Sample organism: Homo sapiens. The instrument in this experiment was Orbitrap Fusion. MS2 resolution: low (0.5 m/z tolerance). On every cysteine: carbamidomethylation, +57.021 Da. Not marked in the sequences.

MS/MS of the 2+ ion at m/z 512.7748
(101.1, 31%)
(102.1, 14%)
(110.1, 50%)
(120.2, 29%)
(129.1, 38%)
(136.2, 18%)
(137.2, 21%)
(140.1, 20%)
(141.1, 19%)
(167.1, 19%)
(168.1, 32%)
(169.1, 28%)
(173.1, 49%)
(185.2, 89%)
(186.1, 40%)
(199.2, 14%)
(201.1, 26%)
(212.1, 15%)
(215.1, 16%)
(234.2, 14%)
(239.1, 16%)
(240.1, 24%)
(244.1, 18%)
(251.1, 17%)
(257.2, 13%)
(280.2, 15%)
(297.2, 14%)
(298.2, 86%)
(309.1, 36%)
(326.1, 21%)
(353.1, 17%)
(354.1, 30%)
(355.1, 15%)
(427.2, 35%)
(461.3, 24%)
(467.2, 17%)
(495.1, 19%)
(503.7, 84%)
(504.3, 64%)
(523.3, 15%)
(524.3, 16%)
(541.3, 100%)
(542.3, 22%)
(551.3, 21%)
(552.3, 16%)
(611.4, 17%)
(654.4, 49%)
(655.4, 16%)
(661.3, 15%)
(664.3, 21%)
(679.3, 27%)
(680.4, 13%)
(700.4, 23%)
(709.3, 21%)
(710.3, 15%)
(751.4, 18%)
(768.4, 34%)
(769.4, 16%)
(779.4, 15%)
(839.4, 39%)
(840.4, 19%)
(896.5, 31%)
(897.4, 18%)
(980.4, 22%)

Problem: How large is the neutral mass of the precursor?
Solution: 1023.535 Da. Working: subtract the proton mass 1.00728 from the m/z, then multiply by 2.

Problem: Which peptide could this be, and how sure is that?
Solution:
* QGANINEIR(+10) [0.99]

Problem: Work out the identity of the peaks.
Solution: 101.1 a1 | 167.1 y1-H2O | 168.1 b2-H2O | 185.2 y1 | 239.1 b3-H2O | 240.1 b3-NH3 | 257.2 b3 | 280.2 y2-H2O | 298.2 y2 | 353.1 b4-H2O | 354.1 b4-NH3 | 427.2 y3 | 467.2 b5-NH3 | 503.7 prec-H2O++ | 523.3 y4-H2O | 524.3 y4-NH3 | 541.3 y4 | 542.3 y4 isotope | 654.4 y5 | 655.4 y5 isotope | 709.3 b7-H2O | 751.4 y6-NH3 | 768.4 y6 | 769.4 y6 isotope | 839.4 y7 | 896.5 y8 | 897.4 y8 isotope

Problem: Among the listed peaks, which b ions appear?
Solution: b3.

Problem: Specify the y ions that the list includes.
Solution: y1, y2, y3, y4, y5, y6, y7 and y8.